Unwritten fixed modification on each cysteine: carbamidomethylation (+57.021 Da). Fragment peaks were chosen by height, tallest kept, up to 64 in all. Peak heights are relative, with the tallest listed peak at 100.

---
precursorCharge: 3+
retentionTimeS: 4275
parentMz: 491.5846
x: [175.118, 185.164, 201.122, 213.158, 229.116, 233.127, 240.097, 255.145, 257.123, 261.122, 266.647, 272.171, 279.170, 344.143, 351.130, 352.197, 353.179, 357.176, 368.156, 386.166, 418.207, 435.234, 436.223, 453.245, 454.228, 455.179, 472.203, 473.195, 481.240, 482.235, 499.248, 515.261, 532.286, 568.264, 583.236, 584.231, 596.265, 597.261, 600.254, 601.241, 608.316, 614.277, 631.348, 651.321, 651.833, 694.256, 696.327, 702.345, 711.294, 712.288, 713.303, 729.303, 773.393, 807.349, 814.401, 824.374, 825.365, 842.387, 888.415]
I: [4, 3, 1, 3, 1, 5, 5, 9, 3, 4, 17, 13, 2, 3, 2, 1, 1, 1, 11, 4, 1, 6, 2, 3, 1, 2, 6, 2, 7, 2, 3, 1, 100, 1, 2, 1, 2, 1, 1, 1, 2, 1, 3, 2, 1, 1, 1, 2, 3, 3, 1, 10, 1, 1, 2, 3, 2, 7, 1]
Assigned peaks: 175.12 [y_1] | 272.17 [y_2] | 435.23 [y_3] | 532.29 [y_4] | 266.65 [y_4^2+] | 631.35 [y_5] | 608.32 [y_10^2+] | 386.17 [b_3] | 499.25 [b_4] | 614.28 [b_5] | 729.30 [b_6] | 842.39 [b_7] | 255.15 [y_2-NH3] | 418.21 [y_3-NH3] | 515.26 [y_4-NH3] | 240.10 [b_2-H2O] | 368.16 [b_3-H2O] | 481.24 [b_4-H2O] | 596.27 [b_5-H2O] | 711.29 [b_6-H2O] | 824.37 [b_7-H2O] | 825.37 [b_7-NH3] | 185.16 [internal LV-CO] | 201.12 [internal ID-CO] | 213.16 [internal LV] | 229.12 [internal ID] | 233.13 [internal PY-CO] | 257.12 [internal QQ] | 261.12 [internal PY] | 344.14 [internal IDD] | 357.18 [internal QID] | 472.20 [internal QIDD]
Sequences that fit:
1) EQQIDDLVPYPR (99%)
Calculated monoisotopic mass: 1471.7307 Da | Bond coverage: 10 of 11 | Neutral mass: 1471.732 Da

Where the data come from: Sample: Arabidopsis thaliana. Proteins were proteolysed with trypsin.